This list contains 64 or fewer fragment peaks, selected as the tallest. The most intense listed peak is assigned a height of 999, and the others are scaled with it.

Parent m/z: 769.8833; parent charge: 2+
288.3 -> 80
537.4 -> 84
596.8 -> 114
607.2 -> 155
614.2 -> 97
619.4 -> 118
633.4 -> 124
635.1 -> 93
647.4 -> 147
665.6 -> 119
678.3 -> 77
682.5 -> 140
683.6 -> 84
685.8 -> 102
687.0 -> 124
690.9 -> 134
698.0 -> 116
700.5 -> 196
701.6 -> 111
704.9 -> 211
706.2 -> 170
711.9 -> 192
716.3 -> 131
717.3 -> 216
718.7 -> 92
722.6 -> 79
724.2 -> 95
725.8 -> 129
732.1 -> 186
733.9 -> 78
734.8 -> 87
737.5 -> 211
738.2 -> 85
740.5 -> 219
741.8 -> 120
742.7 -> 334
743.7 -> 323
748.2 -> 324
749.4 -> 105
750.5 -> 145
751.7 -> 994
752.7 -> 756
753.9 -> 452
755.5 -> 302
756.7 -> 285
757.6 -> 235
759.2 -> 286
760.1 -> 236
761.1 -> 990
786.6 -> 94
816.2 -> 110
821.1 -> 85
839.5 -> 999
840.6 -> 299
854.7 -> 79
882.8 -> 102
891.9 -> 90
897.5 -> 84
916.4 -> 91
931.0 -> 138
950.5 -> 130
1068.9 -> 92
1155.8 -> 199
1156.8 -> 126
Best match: QAALSTQPGSSGHNLA (prob. 0.99)
Elemental formula: C63H103N21O24 | Calculated monoisotopic mass: 1537.7485 Da | Matched intensity: 29% | Cleavages seen: 6 of 15 | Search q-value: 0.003 | Observed mass: 1537.752 Da | Residues the ladder does not order: S5-Q7, S10-A16
Fragment annotation:
288.3 -> 80 "?"
537.4 -> 84 "?"
596.8 -> 114 "?"
607.2 -> 155 "?"
614.2 -> 97 "?"
619.4 -> 118 "?"
633.4 -> 124 "?"
635.1 -> 93 "y13 2+"
647.4 -> 147 "?"
665.6 -> 119 "?"
678.3 -> 77 "?"
682.5 -> 140 "b7-H2O"
683.6 -> 84 "?"
685.8 -> 102 "?"
687.0 -> 124 "?"
690.9 -> 134 "?"
698.0 -> 116 "?"
700.5 -> 196 "b7"
701.6 -> 111 "b7 13C"
704.9 -> 211 "?"
706.2 -> 170 "y15 2+"
711.9 -> 192 "?"
716.3 -> 131 "?"
717.3 -> 216 "?"
718.7 -> 92 "?"
722.6 -> 79 "?"
724.2 -> 95 "?"
725.8 -> 129 "?"
732.1 -> 186 "?"
733.9 -> 78 "?"
734.8 -> 87 "?"
737.5 -> 211 "?"
738.2 -> 85 "?"
740.5 -> 219 "?"
741.8 -> 120 "?"
742.7 -> 334 "y8"
743.7 -> 323 "?"
748.2 -> 324 "?"
749.4 -> 105 "?"
750.5 -> 145 "?"
751.7 -> 994 "?"
752.7 -> 756 "?"
753.9 -> 452 "?"
755.5 -> 302 "?"
756.7 -> 285 "?"
757.6 -> 235 "?"
759.2 -> 286 "?"
760.1 -> 236 "?"
761.1 -> 990 "prec-H2O 2+"
786.6 -> 94 "?"
816.2 -> 110 "?"
821.1 -> 85 "?"
839.5 -> 999 "y9"
840.6 -> 299 "y9 13C"
854.7 -> 79 "b9"
882.8 -> 102 "?"
891.9 -> 90 "?"
897.5 -> 84 "?"
916.4 -> 91 "?"
931.0 -> 138 "?"
950.5 -> 130 "?"
1068.9 -> 92 "?"
1155.8 -> 199 "y12"
1156.8 -> 126 "y12 13C"

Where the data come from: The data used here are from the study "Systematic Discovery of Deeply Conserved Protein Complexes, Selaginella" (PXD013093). Material from Selaginella moellendorffii was analysed. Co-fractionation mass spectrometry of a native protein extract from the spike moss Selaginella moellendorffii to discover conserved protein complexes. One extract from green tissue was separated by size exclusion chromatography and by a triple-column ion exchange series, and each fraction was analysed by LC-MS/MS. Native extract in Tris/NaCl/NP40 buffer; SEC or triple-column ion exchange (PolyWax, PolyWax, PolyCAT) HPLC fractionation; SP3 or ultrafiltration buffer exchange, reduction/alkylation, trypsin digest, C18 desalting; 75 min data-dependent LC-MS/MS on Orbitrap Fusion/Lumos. Experimental condition: run type: fraction series; material: green tissue; extract: native protein extract, size exclusion chromatography; fraction: SEC fraction 26. Digestion of the proteins employed trypsin. The instrument was Orbitrap Fusion Lumos. Fragment masses are of low resolution, good to about 0.5 m/z.